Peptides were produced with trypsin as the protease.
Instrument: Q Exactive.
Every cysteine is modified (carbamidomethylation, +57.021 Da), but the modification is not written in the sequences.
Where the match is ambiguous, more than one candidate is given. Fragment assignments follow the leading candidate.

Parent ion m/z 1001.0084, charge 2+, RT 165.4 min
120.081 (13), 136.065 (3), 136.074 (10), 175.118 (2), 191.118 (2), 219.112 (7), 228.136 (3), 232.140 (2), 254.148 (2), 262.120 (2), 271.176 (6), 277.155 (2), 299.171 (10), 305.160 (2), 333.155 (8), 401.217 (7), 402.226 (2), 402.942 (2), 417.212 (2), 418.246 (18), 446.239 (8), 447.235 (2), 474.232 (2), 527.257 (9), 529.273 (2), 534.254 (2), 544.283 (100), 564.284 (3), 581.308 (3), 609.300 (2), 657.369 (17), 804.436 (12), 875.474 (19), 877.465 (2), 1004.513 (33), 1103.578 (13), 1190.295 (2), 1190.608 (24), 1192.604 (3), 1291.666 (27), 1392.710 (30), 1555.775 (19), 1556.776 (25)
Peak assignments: 175.118 is y1 +R, 232.140 is y2 +G, 447.235 is y4 +NT, 544.283 is y5 +P, 657.369 is y6 +I, 804.436 is y7 +F, 875.474 is y8 +A, 1004.513 is y9 +E, 1103.578 is y10 +V, 1190.608 is y11 +S, 1291.666 is y12 +T, 1392.710 is y13 +T, 1555.775 is y14 +Y, 219.112 is b2 +FA, 333.155 is b4 +GG, 446.239 is b5 +L, 609.300 is b6 +Y, 527.257 is y5-17, 191.118 is a2, 305.160 is a4, 418.246 is a5, 581.308 is a6, 228.136 is internal GGL, 277.155 is internal LY, 299.171 is internal AGGL, 120.081 is imm F, 136.074 is imm Y, 1556.776 is y14+i
Match: FAGGLYTTSVEAFIPNTGR [99%]
Modifications: none
Theoretical neutral mass: 2000.0003 Da
Mass error: +1.0 ppm
Bonds covered: 15 of 18
Measured neutral mass: 2000.002 Da
Order not shown by the fragments: F1-A2, N16-T17